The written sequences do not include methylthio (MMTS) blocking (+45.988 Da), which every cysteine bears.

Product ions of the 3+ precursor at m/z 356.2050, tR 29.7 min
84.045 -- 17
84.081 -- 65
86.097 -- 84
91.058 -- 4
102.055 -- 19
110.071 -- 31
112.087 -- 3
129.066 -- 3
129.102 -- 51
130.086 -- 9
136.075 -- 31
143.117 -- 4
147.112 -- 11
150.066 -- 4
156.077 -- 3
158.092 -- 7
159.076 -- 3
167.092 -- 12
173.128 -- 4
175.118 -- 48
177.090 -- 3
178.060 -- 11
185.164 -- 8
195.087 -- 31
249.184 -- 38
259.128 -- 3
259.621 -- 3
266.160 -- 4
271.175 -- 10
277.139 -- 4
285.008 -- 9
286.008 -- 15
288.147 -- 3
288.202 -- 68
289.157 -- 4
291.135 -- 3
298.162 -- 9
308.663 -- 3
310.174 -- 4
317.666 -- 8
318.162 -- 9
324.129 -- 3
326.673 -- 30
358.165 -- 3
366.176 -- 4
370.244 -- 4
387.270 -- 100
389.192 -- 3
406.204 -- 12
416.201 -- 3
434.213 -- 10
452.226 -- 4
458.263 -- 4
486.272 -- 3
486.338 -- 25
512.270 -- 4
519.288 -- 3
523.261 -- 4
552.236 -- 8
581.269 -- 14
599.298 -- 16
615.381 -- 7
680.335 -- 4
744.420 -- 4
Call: GHKEEVVIR, 0.99
Modified residues: none
Molecular formula: C46H79N15O14
Precursor error: +0.1 ppm
Explained intensity: 61%
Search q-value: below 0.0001
Taxon: Saccharomyces cerevisiae
Measured neutral mass: 1065.593 Da
Interpreted peaks: 84.045 is Imm-E-H2O, 84.081 is Imm-K-NH3, 86.097 is Imm-L/I, 102.055 is Imm-E, 110.071 is Imm-H, 112.087 is Imm-R-NH3, 158.092 is y1-NH3, 167.092 is a2, 175.118 is y1, 195.087 is b2, 266.160 is int HK, 271.175 is y2-NH3, 288.202 is y2, 291.135 is b5++, 370.244 is y3-NH3, 387.270 is y3, 434.213 is b4-H2O, 452.226 is b4, 486.338 is y4, 581.269 is b5, 615.381 is y5, 680.335 is b6, 744.420 is y6

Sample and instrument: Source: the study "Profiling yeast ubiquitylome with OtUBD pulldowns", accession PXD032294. Sample origin: Saccharomyces cerevisiae. Sample details: material: whole cell lysate, affinity pulldown eluate; medium: YPD; time: mid-exponential phase. The digest was prepared with trypsin. Instrument = Q Exactive.